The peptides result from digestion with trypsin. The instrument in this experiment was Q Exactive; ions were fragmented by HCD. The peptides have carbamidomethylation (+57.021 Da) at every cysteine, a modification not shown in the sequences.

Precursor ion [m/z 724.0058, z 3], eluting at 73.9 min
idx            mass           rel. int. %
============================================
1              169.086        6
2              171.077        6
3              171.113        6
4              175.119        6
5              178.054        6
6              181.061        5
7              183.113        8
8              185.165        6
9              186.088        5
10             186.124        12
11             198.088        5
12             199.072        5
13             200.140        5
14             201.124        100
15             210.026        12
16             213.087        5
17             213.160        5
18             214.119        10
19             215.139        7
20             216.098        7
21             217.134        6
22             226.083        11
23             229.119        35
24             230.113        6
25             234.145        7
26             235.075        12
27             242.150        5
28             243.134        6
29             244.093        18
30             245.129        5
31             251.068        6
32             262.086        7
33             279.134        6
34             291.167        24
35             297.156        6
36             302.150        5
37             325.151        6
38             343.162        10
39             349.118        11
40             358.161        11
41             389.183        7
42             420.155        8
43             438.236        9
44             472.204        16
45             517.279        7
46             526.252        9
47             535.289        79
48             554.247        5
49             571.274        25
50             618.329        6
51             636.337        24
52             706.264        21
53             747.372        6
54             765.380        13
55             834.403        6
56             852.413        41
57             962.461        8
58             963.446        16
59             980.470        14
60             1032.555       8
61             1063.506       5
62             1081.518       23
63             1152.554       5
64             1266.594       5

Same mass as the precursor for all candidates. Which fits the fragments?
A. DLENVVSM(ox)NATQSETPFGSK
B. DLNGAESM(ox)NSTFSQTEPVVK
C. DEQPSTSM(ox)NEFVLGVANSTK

Answer A: DLENVVSM(ox)NATQSETPFGSK.

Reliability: almost certain, 99%
Assignments: 186.09 internal NA | 186.12 internal NV-CO | 198.09 internal QS-H2O | 201.12 a(2)+ | 214.12 internal NV | 215.14 internal LE-CO | 216.10 internal QS | 217.13 internal PF-CO | 226.08 internal EN-H2O | 229.12 b(2)+ | 230.11 internal TQ | 234.15 y(2)+ | 235.08 internal SM(ox) | 243.13 internal LE | 244.09 internal EN | 245.13 internal PF | 262.09 internal M(ox)N | 291.17 y(3)+ | 302.15 internal PFG | 325.15 internal ENV-H2O | 343.16 internal ENV | 349.12 internal SM(ox)N | 358.16 b(3)+ | 389.18 internal PFGS | 420.16 internal SM(ox)NA | 438.24 y(4)+ | 472.20 b(4)+ | 517.28 y(5)-H2O+ | 535.29 y(5)+ | 554.25 b(5)-NH3+ | 571.27 b(5)+ | 618.33 y(6)-H2O+ | 636.34 y(6)+ | 747.37 y(7)-H2O+ | 765.38 y(7)+ | 834.40 y(8)-H2O+ | 852.41 y(8)+ | 962.46 y(9)-H2O+ | 963.45 y(9)-NH3+ | 980.47 y(9)+ | 1063.51 y(10)-H2O+ | 1081.52 y(10)+ | 1152.55 y(11)+ | 1266.59 y(12)+